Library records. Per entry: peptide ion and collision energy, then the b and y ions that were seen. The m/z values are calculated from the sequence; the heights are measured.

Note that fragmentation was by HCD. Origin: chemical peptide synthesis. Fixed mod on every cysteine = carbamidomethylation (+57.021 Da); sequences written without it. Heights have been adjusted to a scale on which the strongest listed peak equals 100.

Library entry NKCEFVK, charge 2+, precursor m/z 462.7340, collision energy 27
(147.113 46.00) <y1+>
(243.145 12.00) <b2+>
(246.181 14.00) <y2+>
(340.147 4.00) <b5++>
(393.250 8.00) <y3+>
(405.713 39.99) <y6++>
(522.292 8.00) <y4+>
(532.218 8.00) <b4+>
(679.287 16.00) <b5+>
(682.323 100.00) <y5+>
(778.355 22.00) <b6+>
(810.418 9.00) <y6+>

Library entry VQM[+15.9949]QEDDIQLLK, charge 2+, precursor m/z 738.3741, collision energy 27
(147.113 29.00) <y1+>
(228.134 100.00) <b2+>
(260.197 32.01) <y2+>
(373.281 28.00) <y3+>
(375.170 24.00) <b3+>
(501.340 25.00) <y4+>
(503.228 9.00) <b4+>
(551.293 2.00) <y9++>
(614.424 18.01) <y5+>
(624.811 79.98) <y10++>
(632.271 7.00) <b5+>
(688.840 39.99) <y11++>
(729.451 14.00) <y6+>
(747.298 3.00) <b6+>
(844.477 34.01) <y7+>
(862.325 6.00) <b7+>
(973.520 37.99) <y8+>
(975.409 5.00) <b8+>
(1101.579 36.01) <y9+>
(1103.467 6.00) <b9+>
(1216.551 4.00) <b10+>
(1248.614 70.02) <y10+>
(1329.635 2.00) <b11+>

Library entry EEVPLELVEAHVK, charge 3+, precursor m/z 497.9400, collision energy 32
(147.113 24.00) <y1+>
(246.181 11.00) <y2+>
(259.092 26.00) <b2+>
(341.698 6.00) <y6++>
(358.161 5.00) <b3+>
(383.240 18.01) <y3+>
(398.240 3.00) <y7++>
(454.277 37.99) <y4+>
(455.214 3.00) <b4+>
(567.830 100.00) <y10++>
(583.320 64.99) <y5+>
(617.364 12.00) <y11++>
(682.388 56.98) <y6+>
(697.340 15.00) <b6+>
(795.472 46.00) <y7+>
(924.515 68.02) <y8+>
(1037.599 25.00) <y9+>

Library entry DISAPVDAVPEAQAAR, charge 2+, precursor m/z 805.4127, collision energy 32
(175.119 3.00) <y1+>
(229.118 17.00) <b2+>
(246.156 1.00) <y2+>
(316.150 10.00) <b3+>
(317.193 2.00) <y3+>
(387.187 2.00) <b4+>
(445.252 1.00) <y4+>
(484.240 1.00) <b5+>
(516.289 7.00) <y5+>
(612.323 8.00) <y12++>
(645.331 1.00) <y6+>
(647.841 1.00) <y13++>
(742.384 100.00) <y7+>
(769.373 1.00) <b8+>
(841.453 16.00) <y8+>
(912.490 18.99) <y9+>
(1027.517 27.00) <y10+>
(1126.585 8.00) <y11+>
(1223.638 68.02) <y12+>
(1294.675 2.00) <y13+>
(1381.707 5.00) <y14+>

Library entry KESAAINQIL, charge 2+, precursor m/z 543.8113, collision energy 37
(132.102 18.01) <y1+>
(245.186 15.00) <y2+>
(258.145 8.00) <b2+>
(300.671 3.00) <b6++>
(345.177 4.00) <b3+>
(357.693 6.00) <b7++>
(416.214 9.00) <b4+>
(421.722 7.00) <b8++>
(478.264 1.00) <b9++>
(487.251 100.00) <b5+>
(600.335 79.00) <b6+>
(714.378 27.00) <b7+>
(842.437 37.01) <b8+>